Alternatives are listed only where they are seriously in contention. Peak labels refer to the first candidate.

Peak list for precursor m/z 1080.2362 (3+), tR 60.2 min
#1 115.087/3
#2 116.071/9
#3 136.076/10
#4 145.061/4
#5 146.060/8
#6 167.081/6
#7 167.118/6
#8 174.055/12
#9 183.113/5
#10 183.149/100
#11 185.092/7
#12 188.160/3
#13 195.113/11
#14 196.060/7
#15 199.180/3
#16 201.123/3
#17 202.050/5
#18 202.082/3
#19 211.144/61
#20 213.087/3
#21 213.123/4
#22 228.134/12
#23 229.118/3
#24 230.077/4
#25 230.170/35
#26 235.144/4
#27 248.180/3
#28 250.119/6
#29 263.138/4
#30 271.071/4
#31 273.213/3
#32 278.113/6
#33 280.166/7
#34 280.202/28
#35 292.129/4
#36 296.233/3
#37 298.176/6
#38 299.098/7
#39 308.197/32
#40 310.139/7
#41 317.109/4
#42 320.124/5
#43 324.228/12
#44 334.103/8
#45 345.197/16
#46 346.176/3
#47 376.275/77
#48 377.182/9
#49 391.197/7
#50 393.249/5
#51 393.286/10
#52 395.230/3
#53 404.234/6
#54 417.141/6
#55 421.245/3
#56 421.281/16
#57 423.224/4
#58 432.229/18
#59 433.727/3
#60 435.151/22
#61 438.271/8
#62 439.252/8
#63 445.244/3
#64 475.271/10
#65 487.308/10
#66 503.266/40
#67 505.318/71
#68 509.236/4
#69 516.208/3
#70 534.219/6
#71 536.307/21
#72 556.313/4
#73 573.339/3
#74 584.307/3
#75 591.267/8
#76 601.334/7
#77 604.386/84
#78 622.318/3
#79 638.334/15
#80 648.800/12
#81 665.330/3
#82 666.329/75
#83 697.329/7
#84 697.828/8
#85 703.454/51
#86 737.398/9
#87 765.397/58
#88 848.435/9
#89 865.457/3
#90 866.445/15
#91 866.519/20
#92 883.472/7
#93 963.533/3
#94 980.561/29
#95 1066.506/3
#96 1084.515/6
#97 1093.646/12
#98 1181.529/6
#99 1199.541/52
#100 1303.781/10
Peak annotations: 183.149 = int. PI-CO | 604.386 = y3+ | 376.275 = y1+ | 666.329 = b4+ | 505.318 = y2+ | 211.144 = int. PI | 765.397 = b5+ | 1199.541 = b8+ | 703.454 = y4+ | 503.266 = b3+ | 230.170 = whole tag | 308.197 = int. PPI | 980.561 = y6+ | 435.151 = int. TW(+31.99)D | 536.307 = int. PPIID | 866.519 = y5+ | 432.229 = b2+ | 345.197 = b1+ | 421.281 = int. PPII | 638.334 = a4+ | 866.445 = b6+ | 1093.646 = y7+ | 324.228 = int. PII | 228.134 = int. IN | 195.113 = int. PP | 475.271 = a3+ | 1303.781 = y9+ | 136.076 = imm(Y) | 487.308 = y2-H2O+ | 737.398 = a5+ | 377.182 = int. NYV | 848.435 = b6-H2O+ | 439.252 = int. PIID | 438.271 = int. PIIN | 334.103 = int. W(+31.99)D | 391.197 = int. INY | 310.139 = int. DPP | 280.166 = int. SPI-H2O | 601.334 = int. PIINY | 185.092 = int. SP | 278.113 = int. NY | 250.119 = int. NY-CO | 417.141 = int. TW(+31.99)D-H2O | 404.234 = a2+ | 167.118 = int. PP-CO | 534.219 = int. VTW(+31.99)D | 167.081 = int. SP-H2O | 1181.529 = b8-H2O+ | 1084.515 = b7+ | 298.176 = int. SPI | 320.124 = int. TW(+31.99) | 183.113 = int. VT-H2O | 235.144 = int. YV-CO | 263.138 = int. YV | 292.129 = int. TW(+31.99)-CO | 317.109 = int. DGGS | 230.077 = int. DGG | 145.061 = int. GS | 423.224 = int. DPPI | 202.082 = int. GGS | 213.087 = int. DP | 201.123 = int. VT | 963.533 = y6-NH3+ | 1066.506 = b7-H2O+ | 229.118 = int. ID
Best hit: (+229.16)-DSAYVTW(+31.99)DPPIIDGGSPIINYVVEK(+229.16) (good, 90%)
Modified residues: a TMT 6/10/11-plex tag on the N-terminus, dioxidation on W7 and a TMT 6/10/11-plex tag on K25 | Formula: C143[13C]8H230N30[15N]2O46 | Monoisotopic mass: 3237.6851 Da | Precursor mass error: +0.5 ppm | Protein: Titin (Ttn, A2ASS6) | Protein positions: 21590-21614

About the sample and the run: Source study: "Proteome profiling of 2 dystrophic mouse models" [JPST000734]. The sample was obtained from Mus musculus. Sample conditions: strain: C57BL/6 background; material: tibialis anterior muscle; health: mixed: healthy and Duchenne muscular dystrophy models; time: 16 weeks of age; multiplexed genotypes: wild type, mdx, mdx52 (3 mice each); fraction: IEF fraction 06. Proteins were digested with trypsin. Run on Q Exactive, fragmented with HCD.